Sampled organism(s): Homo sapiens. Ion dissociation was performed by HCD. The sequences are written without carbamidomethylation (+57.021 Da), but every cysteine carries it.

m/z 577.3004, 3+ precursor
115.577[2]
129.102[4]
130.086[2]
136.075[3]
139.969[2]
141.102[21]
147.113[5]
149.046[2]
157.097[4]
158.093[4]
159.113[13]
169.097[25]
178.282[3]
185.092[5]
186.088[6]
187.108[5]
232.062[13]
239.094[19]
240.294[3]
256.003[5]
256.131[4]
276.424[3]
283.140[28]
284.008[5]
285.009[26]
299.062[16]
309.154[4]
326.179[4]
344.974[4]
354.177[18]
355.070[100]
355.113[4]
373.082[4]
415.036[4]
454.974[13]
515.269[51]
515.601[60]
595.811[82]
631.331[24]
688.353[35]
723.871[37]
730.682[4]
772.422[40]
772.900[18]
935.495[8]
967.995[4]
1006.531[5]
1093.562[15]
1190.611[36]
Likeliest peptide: VSPANAPSAYPRPSSTK
Conf.: high, 99%
PTMs: none; Formula: C75H120N22O25; Error: -0.1 ppm; Backbone bonds with an ion: 9 of 16; Protein match: Serpin A9 (SERPINA9, Q86WD7); Position in protein: 21-37; Residues the ladder does not order: V1-S2, Y10-T16
Peak labels:
- 147.113: y1
- 935.495: y8
- 1006.531: y9
- 1093.562: y10
- 1190.611: y11
- 595.811: y11(2+)
- 631.331: y12(2+)
- 688.353: y13(2+)
- 723.871: y14(2+)
- 515.269: y15(3+)
- 187.108: b2
- 129.102: y1-H2O
- 130.086: y1-NH3
- 115.577: y2-H2O(2+)
- 169.097: b2-H2O
- 159.113: a2
- 157.097: internal-SP-CO
- 158.093: internal-AN-CO
- 185.092: internal-SP
- 186.088: internal-AN
- 256.131: internal-SPA
- 283.140: internal-PAN
- 354.177: internal-PANA
- 136.075: imm. Y
- 515.601: y15(3+) iso1